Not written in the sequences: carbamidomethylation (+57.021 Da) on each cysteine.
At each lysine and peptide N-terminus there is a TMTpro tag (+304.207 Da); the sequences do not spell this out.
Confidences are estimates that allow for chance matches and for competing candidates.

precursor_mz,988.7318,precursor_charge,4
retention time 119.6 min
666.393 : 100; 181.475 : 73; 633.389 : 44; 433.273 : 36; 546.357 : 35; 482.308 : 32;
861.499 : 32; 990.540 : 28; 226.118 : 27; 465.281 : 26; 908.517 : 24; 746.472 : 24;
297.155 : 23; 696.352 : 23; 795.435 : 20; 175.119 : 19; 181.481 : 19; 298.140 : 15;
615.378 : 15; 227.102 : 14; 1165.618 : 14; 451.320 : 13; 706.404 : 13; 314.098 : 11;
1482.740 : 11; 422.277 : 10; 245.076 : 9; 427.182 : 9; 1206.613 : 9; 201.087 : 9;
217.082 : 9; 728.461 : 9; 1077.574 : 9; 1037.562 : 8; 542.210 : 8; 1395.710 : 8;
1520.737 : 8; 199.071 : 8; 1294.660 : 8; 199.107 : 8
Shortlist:
1. QISIDESENAELPQAPEAENSTEQELEPSPPLR: high
Precursor mass error: -5.4 ppm | Matched intensity: 79% | Backbone bonds with an ion: 19 of 32 | Protein match: Inositol 1,4,5-trisphosphate-gated calcium channel ITPR1 (Itpr1, P11881) | Species: Mus musculus | Neutral mass: 3950.898 Da | Order not shown by the fragments: N9-E11, L12-N20, P28-S29, P30-L32
Labelled peaks:
666.393 : 100 y6; 181.475 : 73 ?; 633.389 : 44 b3; 433.273 : 36 b1; 546.357 : 35 b2; 482.308 : 32 y4;
861.499 : 32 b5; 990.540 : 28 b6; 226.118 : 27 internal-PQ; 465.281 : 26 y4-NH3; 908.517 : 24 y8; 746.472 : 24 b4;
297.155 : 23 internal-PQA; 696.352 : 23 ?; 795.435 : 20 y7; 175.119 : 19 y1; 181.481 : 19 ?; 298.140 : 15 internal-APE;
615.378 : 15 b3-H2O; 227.102 : 14 internal-PE; 1165.618 : 14 y10; 451.320 : 13 ?; 706.404 : 13 ?; 314.098 : 11 ?;
1482.740 : 11 y13; 422.277 : 10 ?; 245.076 : 9 internal-DE; 427.182 : 9 internal-PEAE; 1206.613 : 9 b8; 201.087 : 9 internal-AE;
217.082 : 9 internal-ES; 728.461 : 9 b4-H2O; 1077.574 : 9 b7; 1037.562 : 8 y9; 542.210 : 8 ?; 1395.710 : 8 y12;
1520.737 : 8 b11; 199.071 : 8 internal-ES-H2O; 1294.660 : 8 y11; 199.107 : 8 internal-PE-CO

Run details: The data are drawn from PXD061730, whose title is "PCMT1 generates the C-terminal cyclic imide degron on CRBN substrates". The study covers Homo sapiens and Mus musculus. Conditions of this sample: run type: fraction series; material: hippocampus; tmt channels: wild type and Crbn knockout mice (4 each); fraction: 4. The sample was digested using trypsin. The measurements used Orbitrap Eclipse as the mass spectrometer and HCD for fragmentation.